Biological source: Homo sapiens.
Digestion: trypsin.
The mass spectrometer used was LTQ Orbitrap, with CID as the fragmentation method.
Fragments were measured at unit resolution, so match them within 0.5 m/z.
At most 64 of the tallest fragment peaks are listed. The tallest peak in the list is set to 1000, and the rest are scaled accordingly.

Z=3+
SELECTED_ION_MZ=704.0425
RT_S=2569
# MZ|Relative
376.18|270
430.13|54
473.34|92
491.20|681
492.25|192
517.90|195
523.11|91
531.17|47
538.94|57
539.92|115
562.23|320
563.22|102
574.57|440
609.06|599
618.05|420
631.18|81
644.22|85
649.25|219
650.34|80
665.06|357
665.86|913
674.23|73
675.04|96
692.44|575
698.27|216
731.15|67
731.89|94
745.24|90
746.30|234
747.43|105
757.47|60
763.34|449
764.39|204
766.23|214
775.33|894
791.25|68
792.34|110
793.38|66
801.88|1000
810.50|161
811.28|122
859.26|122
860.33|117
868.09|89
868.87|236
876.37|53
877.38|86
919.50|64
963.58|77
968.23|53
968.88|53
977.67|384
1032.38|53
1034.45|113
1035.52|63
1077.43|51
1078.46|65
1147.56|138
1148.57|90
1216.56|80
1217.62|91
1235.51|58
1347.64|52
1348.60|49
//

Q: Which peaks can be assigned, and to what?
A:
376.18	y1
491.20	y2
562.23	y3
649.25	y4
763.34	y5
876.37	y6
963.58	y7
538.94	y8^2+
877.38	y14^2+
644.22	b4
791.25	b5
919.50	b6
1034.45	b7
517.90	b7^2+
1147.56	b8
574.57	b8^2+
618.05	b9^2+
1347.64	b10
674.23	b10^2+
775.33	b12^2+
810.50	b13^2+
745.24	y5-H2O
746.30	y5-NH3
1216.56	b9-H2O
609.06	b9-H2O^2+
473.34	y7-H2O^2+ or y2-H2O
868.09	b14^2+ or y14-H2O^2+
698.27	precursor-H2O^3+
492.25	y2 13C
563.22	y3 13C
650.34	y4 13C
747.43	y5-NH3 13C
764.39	y5 13C
1035.52	b7 13C
1148.57	b8 13C
1348.60	b10 13C

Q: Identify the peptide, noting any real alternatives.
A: [TMT6plex]-QNTAFQDLSINSADK[TMT6plex] [near certain, 99%]

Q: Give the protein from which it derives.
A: Outer kinetochore KNL1 complex subunit KNL1 (KNL1, Q8NG31), residues 394 to 408.

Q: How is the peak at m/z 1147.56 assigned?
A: For m/z 1147.56, the assignment is b8: the first 8 residues (QNTAFQDL), charge 1+.

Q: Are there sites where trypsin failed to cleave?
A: No missed cleavages.

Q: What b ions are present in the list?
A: b4, b5, b6, b7, b8, b9, b10, b12 and b13.